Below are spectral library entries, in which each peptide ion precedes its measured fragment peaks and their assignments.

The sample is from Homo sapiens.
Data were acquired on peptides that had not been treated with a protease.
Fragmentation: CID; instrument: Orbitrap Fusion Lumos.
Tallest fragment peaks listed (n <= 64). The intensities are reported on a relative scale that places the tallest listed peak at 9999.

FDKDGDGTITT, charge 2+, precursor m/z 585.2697
178.2552 1473
178.2650 171
202.1075 230
203.1029 441 <y2-H2O>
221.1135 482 <y2>
263.1027 247 <b2>
284.1604 156
284.1862 184
298.1763 140
302.1964 234
391.1988 134 <b3>
402.2119 142
466.2104 167 <b9-H2O++>
467.3483 280
485.2881 186
485.3589 684
502.7392 159
506.2254 219 <b4>
507.7303 372
509.2893 279
509.5403 261
511.7428 177
514.0490 137
516.7360 1284 <b10-H2O++>
525.7418 1284 <b10++>
526.5446 156
529.7995 864
530.0494 8232
530.2993 9999
534.5515 576
534.8017 662
558.2545 532
567.2593 2834
575.8277 147
576.0766 439
576.3273 243
608.0237 175
608.3566 266
646.3663 168
646.6994 168
678.2749 619 <b6>
678.3812 281
678.7175 2099
679.0515 2254
679.3852 1023
687.3350 165
712.4001 786
712.7343 918
713.0684 539
715.7306 186
716.0623 178
723.7299 127
741.4097 195
741.7441 252
744.7390 125
745.0728 211
779.3392 230 <y8>
818.3322 172 <b8-H2O>
836.3433 569 <b8>
907.4387 589 <y9>
913.4044 142
931.4169 646 <b9-H2O>
949.4274 2697 <b9>
1050.4762 475 <b10>
Est. probability: 99%

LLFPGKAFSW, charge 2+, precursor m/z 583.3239
178.2534 7797
178.2633 4199
188.0702 156
199.1802 1088 <a2>
205.0960 100 <y1>
227.1749 1734 <b2>
261.1587 101 <internal-LF>
292.1290 679 <y2>
301.1039 188
301.2263 301
329.2214 1511
374.2432 2408 <b3>
396.7032 122 <y7++>
398.2665 842
414.2970 107
416.2787 5107
416.3047 129
448.3043 488
461.2358 135 <y8-H2O++>
464.3365 752
466.3445 108
470.2386 5532 <y8++>
483.6425 131
531.7704 119
547.2511 180
551.5740 146
555.1217 127
561.1041 133
564.6484 154
564.7064 129
564.9398 101
565.1132 423
565.2211 163
565.3280 772
565.7630 150
615.3673 142
629.3842 133
695.3505 161 <y6>
724.3334 180
792.4032 9999 <y7>
792.4908 158
855.0657 113
874.5178 1041 <b8>
905.4188 149
939.4717 3628 <y8>
961.5526 610 <b9>
1035.4510 123
Est. probability: 99%

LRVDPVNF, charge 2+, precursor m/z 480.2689
151.0701 305
166.0861 1606 <y1>
169.1335 242 <internal-PV-CO>
175.0863 163
178.2527 2040
178.2628 1833
197.1284 203 <internal-PV>
200.0704 346
202.1070 160
221.0916 225
234.1235 256
245.0915 451
246.0756 679
250.1539 146
253.1656 180 <b2-NH3>
262.1179 526 <y2-H2O>
263.1020 1432 <y2-NH3>
270.1921 247 <b2>
280.1286 5161 <y2>
284.6832 197
311.1705 207 <internal-PVN>
312.1541 186 <internal-VDP>
326.7097 329
340.7071 254 <b6++>
364.7070 328
382.2203 331
383.7315 128
387.1862 132
389.2156 281 <b7-NH3++>
397.7289 4516 <b7++>
400.2465 152
412.9415 135
418.2576 719
422.2214 430
436.2682 422
437.6753 264
437.8748 266
438.0783 161
444.2365 140
452.1994 202
457.7580 554
459.2202 190 <y4-NH3>
462.1408 189
462.1764 175
462.2123 172
462.2463 447
462.2838 194
484.2868 1112 <b4>
531.2964 248
572.2864 177
581.3403 259 <b5>
607.0408 132
612.8292 242
626.3796 135
631.3556 398
680.4084 9999 <b6>
685.3892 151
690.3438 277 <y6>
745.3976 263
746.3824 1055
794.4514 6479 <b7>
796.4410 222
829.4088 165
843.4377 196
Est. probability: 99%

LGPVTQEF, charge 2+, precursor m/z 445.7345
151.0726 139
166.0861 611 <y1>
169.1331 146
178.2562 1498
178.2660 135
202.1071 346
230.1133 129 <internal-TQ>
245.1492 100
277.1177 917 <y2-H2O>
284.1853 134
284.6827 129
295.1283 799 <y2>
339.2384 1603 <a4>
341.0169 1584
359.0279 3161
359.1548 223 <internal-TQE>
367.2332 8168 <b4>
384.7351 105
405.1764 182 <y3-H2O>
406.1586 143 <y3-NH3>
409.2914 296
422.7320 160
423.1870 1754 <y3>
427.0553 143
427.2476 126
427.3019 1754
428.2150 170
428.2434 113
428.2780 229
429.0880 9330
429.2679 107
436.7309 154 <precursor-H2O++>
437.2307 162 <precursor-H2O++ iso1>
450.2704 431 <b5-H2O>
468.2809 1570 <b5>
506.2244 275 <y4-H2O>
507.2070 543 <y4-NH3>
524.2344 9999 <y4>
578.3292 155 <b6-H2O>
596.3395 1554 <b6>
707.3727 147 <b7-H2O>
708.3589 166 <b7-NH3>
725.3825 2125 <b7>
Est. probability: 99%